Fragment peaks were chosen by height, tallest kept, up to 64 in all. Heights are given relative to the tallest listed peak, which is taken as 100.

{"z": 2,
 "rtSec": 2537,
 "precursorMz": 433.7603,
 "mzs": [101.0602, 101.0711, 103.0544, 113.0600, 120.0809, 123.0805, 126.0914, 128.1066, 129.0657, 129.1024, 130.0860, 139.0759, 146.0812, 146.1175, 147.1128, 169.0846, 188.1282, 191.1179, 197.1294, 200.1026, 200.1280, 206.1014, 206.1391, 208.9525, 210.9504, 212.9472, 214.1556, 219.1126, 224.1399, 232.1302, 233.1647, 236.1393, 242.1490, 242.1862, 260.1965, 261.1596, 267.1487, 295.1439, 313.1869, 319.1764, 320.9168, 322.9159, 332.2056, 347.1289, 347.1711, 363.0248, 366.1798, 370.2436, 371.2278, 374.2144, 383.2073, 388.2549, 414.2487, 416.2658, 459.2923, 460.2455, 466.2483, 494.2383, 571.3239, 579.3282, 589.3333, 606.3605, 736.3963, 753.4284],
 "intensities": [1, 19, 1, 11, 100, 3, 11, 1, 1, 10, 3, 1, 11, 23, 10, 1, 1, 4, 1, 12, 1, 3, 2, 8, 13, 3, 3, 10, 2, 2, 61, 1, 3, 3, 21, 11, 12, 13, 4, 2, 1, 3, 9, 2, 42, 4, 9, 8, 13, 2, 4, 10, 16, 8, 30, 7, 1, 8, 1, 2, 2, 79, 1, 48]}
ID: IFFAQLK (99%)
Modifications: none | Formula: C44H67N9O9 | Mass error: -0.1 ppm | Intensity explained: 77% | Protein's organism: Clostridioides difficile | Measured neutral mass: 865.506 Da
Annotated peaks:
120.0809 → Imm-F
606.3605 → y(5)
233.1647 → a(2)
753.4284 → y(6)
347.1711 → internal-FAQ
459.2923 → y(4)
260.1965 → y(2)
101.0711 → Imm-Q
371.2278 → y(3)-NH3
295.1439 → internal-FF
200.1026 → internal-AQ
267.1487 → internal-FF-CO
261.1596 → b(2)
388.2549 → y(3)
129.1024 → y(1)-H2O
147.1128 → y(1)
219.1126 → internal-FA
366.1798 → internal-FFA
370.2436 → y(3)-H2O
494.2383 → internal-FFAQ
313.1869 → internal-AQL
191.1179 → internal-FA-CO
242.1862 → y(2)-H2O
242.1490 → internal-QL
130.0860 → y(1)-NH3
214.1556 → internal-QL-CO
589.3333 → y(5)-NH3
736.3963 → y(6)-NH3

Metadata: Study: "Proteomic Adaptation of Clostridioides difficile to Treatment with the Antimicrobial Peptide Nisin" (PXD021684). Organism: Clostridioides difficile 630. Digestion enzyme: trypsin. Peptides were fragmented with HCD.